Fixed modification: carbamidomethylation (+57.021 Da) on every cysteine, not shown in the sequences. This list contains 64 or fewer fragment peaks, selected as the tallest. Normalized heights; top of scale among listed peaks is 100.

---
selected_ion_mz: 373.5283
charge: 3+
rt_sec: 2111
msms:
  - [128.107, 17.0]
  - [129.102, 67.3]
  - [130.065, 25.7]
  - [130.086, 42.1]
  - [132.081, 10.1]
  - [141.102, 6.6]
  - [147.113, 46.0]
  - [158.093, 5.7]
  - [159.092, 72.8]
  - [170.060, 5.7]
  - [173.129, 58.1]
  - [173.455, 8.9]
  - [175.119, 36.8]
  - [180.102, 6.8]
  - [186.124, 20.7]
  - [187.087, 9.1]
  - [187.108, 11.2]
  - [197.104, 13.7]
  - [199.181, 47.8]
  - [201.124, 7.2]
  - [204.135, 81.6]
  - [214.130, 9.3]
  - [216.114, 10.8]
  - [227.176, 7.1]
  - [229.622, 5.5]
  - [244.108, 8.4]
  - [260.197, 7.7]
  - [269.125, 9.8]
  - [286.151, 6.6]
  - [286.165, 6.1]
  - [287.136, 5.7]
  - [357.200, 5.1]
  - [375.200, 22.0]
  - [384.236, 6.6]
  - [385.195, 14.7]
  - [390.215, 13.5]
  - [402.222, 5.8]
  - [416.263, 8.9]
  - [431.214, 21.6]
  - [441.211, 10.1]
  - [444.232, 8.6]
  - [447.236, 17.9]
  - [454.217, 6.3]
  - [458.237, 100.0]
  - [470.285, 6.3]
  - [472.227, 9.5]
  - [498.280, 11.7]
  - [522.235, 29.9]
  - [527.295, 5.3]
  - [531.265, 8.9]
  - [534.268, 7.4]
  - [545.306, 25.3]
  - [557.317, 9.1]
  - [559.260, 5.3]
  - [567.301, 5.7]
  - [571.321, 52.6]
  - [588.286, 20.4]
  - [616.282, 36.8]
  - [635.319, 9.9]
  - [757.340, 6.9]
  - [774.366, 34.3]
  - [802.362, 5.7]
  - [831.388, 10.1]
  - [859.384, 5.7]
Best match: IGRGNSSGWGK
Posterior probability: 0.99
Other candidates: -
Calculated mass: 1117.5629 Da; Mass error: +0.2 ppm; Explained intensity: 35%; Species: Fusobacterium nucleatum
Fragment matches:
129.102  y1-H2O
130.086  y1-NH3
147.113  y1
159.092  immonium W
186.124  y2-H2O
187.108  y2-NH3
204.135  y2
384.236  b4
385.195  int. GRGN
390.215  y3
447.236  y4
470.285  a5
498.280  b5
534.268  y5
567.301  b6-H2O

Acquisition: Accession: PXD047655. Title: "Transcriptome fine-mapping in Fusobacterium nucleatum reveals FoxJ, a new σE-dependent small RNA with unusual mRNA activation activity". In terms of species, the sample is from Fusobacterium nucleatum subsp. nucleatum ATCC 23726. Experimental condition: strain: ATCC 23726; material: cells; genome: NZ_CP028109.1. Protein cleavage by trypsin. MS/MS on Orbitrap Fusion, fragmentation by HCD.